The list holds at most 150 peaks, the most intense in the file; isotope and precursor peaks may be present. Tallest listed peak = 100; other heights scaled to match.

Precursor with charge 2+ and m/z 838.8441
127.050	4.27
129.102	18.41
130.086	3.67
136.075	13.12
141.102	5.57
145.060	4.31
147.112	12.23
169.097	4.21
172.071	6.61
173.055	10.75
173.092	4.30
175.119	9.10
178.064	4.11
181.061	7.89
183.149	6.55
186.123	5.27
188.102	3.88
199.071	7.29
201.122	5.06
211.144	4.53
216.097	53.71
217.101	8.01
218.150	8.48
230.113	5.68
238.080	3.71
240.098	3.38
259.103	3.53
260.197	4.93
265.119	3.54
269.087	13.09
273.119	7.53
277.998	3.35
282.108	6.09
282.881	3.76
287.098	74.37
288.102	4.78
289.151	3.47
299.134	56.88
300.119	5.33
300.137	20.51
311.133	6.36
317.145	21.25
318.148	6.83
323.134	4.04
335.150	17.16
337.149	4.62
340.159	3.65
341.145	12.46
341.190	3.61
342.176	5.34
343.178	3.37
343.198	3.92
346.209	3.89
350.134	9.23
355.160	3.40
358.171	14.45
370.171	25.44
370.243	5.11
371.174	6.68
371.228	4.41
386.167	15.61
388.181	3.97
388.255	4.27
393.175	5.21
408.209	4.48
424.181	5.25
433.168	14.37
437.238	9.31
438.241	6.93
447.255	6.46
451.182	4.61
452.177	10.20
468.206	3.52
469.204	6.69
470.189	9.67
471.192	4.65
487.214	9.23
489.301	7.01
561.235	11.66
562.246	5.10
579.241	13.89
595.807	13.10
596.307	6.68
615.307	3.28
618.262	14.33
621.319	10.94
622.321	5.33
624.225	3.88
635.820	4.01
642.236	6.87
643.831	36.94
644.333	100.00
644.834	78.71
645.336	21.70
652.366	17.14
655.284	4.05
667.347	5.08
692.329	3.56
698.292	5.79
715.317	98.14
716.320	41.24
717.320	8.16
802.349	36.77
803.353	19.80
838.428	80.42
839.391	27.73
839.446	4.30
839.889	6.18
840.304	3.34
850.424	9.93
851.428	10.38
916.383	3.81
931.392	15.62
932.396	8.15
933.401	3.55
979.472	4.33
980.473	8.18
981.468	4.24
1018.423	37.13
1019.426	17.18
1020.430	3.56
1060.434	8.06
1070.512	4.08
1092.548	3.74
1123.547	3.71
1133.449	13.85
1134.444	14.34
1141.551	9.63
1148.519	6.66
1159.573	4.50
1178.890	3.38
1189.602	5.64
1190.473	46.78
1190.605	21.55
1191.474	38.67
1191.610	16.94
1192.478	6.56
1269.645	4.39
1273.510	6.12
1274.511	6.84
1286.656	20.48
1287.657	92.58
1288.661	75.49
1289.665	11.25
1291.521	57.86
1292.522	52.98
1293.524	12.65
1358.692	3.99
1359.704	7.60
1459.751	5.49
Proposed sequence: DGNVTGDSESPGPEC[+57.0215]R (secure, 99%)
Calculated mass: 1675.6744 Da | Error: -0.4 ppm | Bonds covered: 12 of 15 | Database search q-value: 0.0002 | Protein match: Fascin (FSCN1, A0A671WDE7) | Protein positions: 78-93
Matched peaks: 145.060 -> a2 | 173.055 -> b2 | 175.119 -> y1 | 259.103 -> a3 | 269.087 -> b3-H2O | 287.098 -> b3 | 288.102 -> b3 isotope | 335.150 -> y2 | 358.171 -> a4 | 386.167 -> b4 | 469.204 -> b5-H2O | 470.189 -> b5-NH3 | 471.192 -> b5-NH3 isotope | 487.214 -> b5 | 618.262 -> y5 | 642.236 -> b7-NH3 | 698.292 -> y6-NH3 | 715.317 -> y6 | 716.320 -> y6 isotope | 717.320 -> y6 2nd isotope | 802.349 -> y7 | 803.353 -> y7 isotope | 931.392 -> y8 | 932.396 -> y8 isotope | 933.401 -> y8 2nd isotope | 1018.423 -> y9 | 1019.426 -> y9 isotope | 1020.430 -> y9 2nd isotope | 1133.449 -> y10 | 1134.444 -> y10 isotope | 1190.473 -> y11 | 1191.474 -> y11 isotope | 1192.478 -> y11 2nd isotope | 1273.510 -> y12-H2O | 1274.511 -> y12-H2O isotope | 1291.521 -> y12 | 1292.522 -> y12 isotope | 1293.524 -> y12 2nd isotope

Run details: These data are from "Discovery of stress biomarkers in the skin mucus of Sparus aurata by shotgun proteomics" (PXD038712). Material from Sparus aurata was analysed. Sample conditions: material: skin mucus; treatment: hypoxia. Protein digestion was performed with trypsin. Which instrument? Q Exactive.